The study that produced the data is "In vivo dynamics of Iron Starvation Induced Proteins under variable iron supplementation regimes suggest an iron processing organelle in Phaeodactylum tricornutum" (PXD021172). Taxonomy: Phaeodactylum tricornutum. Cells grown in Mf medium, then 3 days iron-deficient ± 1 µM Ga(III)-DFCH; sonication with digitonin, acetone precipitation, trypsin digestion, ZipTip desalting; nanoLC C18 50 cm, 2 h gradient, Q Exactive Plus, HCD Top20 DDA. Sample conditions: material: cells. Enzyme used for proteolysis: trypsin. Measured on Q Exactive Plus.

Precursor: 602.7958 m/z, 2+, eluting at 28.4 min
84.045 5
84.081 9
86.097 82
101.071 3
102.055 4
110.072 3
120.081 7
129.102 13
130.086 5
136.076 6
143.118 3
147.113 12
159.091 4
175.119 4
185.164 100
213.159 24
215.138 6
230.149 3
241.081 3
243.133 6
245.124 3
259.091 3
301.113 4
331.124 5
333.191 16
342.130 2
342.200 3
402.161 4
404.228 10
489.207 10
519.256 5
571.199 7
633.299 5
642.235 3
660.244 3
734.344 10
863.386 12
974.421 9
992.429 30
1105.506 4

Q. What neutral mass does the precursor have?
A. The expression (m/z − 1.00728) × 2 evaluates to 1203.577 Da.

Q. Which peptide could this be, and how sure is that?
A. VIEETNDAWK, near certain, 99%

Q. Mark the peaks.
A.
- imm. E-H2O, 84.05
- imm. K-NH3, 84.08
- imm. L/I, 86.10
- imm. E, 102.06
- y1-H2O, 129.10
- y1-NH3, 130.09
- y1, 147.11
- imm. W, 159.09
- a2, 185.16
- b2, 213.16
- internal-IE-CO, 215.14
- internal-EE-H2O, 241.08
- internal-IE, 243.13
- internal-EE, 259.09
- internal-NDA, 301.11
- internal-TND, 331.12
- y2, 333.19
- b3, 342.20
- internal-TNDA, 402.16
- y3, 404.23
- y4, 519.26
- y5, 633.30
- y6, 734.34
- y7, 863.39
- y8-H2O, 974.42
- y8, 992.43
- y9, 1105.51

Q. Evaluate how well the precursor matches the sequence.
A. We calculate m/z 602.7959, so the error is -0.1 ppm.